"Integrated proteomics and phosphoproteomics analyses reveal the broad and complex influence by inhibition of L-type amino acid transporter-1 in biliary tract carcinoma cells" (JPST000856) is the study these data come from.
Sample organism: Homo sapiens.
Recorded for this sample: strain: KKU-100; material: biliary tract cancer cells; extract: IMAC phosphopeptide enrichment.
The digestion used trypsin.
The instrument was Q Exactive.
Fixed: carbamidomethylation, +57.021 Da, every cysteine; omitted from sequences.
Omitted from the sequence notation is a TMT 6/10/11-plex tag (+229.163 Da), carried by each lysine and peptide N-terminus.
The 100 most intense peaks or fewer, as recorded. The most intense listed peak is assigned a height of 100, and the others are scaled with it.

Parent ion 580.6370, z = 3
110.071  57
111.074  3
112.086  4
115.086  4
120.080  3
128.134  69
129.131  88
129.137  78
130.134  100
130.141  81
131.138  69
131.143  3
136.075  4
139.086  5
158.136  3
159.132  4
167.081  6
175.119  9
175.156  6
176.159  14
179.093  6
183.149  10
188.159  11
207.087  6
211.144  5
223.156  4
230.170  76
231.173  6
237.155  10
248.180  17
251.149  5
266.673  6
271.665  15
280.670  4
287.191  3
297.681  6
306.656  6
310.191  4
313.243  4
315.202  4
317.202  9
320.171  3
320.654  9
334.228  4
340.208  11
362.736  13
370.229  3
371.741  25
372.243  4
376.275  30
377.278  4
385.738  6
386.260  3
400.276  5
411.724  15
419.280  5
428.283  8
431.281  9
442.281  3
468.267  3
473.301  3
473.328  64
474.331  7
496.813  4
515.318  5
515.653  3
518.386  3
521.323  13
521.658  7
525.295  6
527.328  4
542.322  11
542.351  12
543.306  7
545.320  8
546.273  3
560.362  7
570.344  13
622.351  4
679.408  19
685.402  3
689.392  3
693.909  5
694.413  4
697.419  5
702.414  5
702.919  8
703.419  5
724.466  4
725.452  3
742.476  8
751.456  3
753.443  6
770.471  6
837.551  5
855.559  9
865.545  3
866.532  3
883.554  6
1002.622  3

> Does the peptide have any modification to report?
Yes. To report: phosphorylation on S3 and phosphorylation on S8.

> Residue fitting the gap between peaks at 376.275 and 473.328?
The difference is 97.053, which corresponds to proline (P), residue mass 97.053.

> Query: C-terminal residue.
K, lysine.

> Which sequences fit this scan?
SRS(+79.97)PIIHS(+79.97)PK 0.99

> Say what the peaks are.
y(1): 376.275
y(2): 473.328
b(1): 317.202
b(2): 473.301
b(2)^2+: 237.155
b(3)^2+: 320.654
y(3)-98: 542.351
y(4)-98: 679.408
y(4)-98^2+: 340.208
b(3)-98: 542.322
b(3)-98^2+: 271.665
b(6)-98: 865.545
Imm-H: 110.071
Imm-R-17: 112.086
tag ion: 230.170
tag reporter: 128.134
tag reporter: 129.131
tag reporter: 129.137
tag reporter: 130.134
tag reporter: 130.141
tag reporter: 131.138
tag reporter: 131.143
Imm-H 13C: 111.074
tag ion 13C: 231.173
y(1) 13C: 377.278
y(2) 13C: 474.331

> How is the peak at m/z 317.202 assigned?
The ion observed at m/z 317.202 is b(1). It represents the first residue (S), charge 1+.

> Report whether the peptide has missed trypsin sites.
1, namely after R2.

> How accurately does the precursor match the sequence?
Calculated m/z: 580.6385; error: -2.7 ppm.

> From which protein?
Pre-mRNA cleavage complex 2 protein Pcf11 (PCF11, O94913), residues 487 to 496.